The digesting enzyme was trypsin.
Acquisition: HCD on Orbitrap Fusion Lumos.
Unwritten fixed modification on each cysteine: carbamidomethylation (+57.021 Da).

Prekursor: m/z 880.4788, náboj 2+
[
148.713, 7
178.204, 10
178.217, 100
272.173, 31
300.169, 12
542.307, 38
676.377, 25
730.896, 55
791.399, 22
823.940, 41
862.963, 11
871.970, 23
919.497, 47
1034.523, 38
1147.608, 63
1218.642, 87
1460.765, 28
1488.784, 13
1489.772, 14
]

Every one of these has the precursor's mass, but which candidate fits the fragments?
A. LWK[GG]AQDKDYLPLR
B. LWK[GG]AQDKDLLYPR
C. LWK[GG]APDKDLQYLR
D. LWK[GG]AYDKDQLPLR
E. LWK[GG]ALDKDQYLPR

E, i.e. LWK[GG]ALDKDQYLPR.

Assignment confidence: secure, 99%
Annotation: 272.173 = y2+, 300.169 = b2+, 542.307 = b3+, 676.377 = y5+, 730.896 = y11++, 791.399 = y6+, 823.940 = y12++, 871.970 = precursor-NH3++, 919.497 = y7+, 1034.523 = y8+, 1147.608 = y9+, 1218.642 = y10+, 1460.765 = y11+, 1488.784 = b11+